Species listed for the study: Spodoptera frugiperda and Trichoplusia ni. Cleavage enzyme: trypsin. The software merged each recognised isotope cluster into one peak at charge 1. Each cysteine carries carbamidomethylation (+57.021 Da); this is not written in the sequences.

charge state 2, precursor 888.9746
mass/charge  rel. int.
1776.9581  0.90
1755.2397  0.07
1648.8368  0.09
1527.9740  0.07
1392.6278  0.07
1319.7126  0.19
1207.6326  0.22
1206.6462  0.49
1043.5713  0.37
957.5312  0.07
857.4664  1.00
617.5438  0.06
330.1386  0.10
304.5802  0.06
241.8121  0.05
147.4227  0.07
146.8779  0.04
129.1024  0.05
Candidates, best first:
* KSGGQIYSVPIGGMVQR: fairly confident, 90%
Molecular formula: C77H129N23O23S
Theoretical neutral mass: 1775.9352 Da
Error: -0.3 ppm
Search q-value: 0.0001
Observed mass: 1775.935 Da
Stretches of unproven order: S2-Q5, S8-V9, P10-R17
Peak annotations:
int(SGGQ): 330.14
y8: 857.47
y10: 1043.57
y11: 1206.65
y12: 1319.71
y16: 1648.84